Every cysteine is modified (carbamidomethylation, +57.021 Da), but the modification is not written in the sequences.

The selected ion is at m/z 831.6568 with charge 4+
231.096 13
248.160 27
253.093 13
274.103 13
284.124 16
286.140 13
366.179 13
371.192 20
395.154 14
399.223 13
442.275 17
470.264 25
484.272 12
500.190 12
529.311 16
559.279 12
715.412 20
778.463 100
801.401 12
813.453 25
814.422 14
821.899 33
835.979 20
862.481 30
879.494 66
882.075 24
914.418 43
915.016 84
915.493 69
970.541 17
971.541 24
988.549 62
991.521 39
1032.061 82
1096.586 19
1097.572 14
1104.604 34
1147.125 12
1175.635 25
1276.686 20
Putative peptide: AIVDALPPPCESACSLPTDVDKWFHQQKN [toss-up]
Fragment matches:
  399.223 b(4)
  470.264 b(5)
  801.401 y(6)
  821.899 y(13) 2+
  882.075 y(22) 3+
  914.418 y(23) 3+

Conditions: Sample species: Mus musculus. Sample details: strain: C57BL/6; material: jejunum enterocytes. Digested with trypsin. Fragmentation by HCD.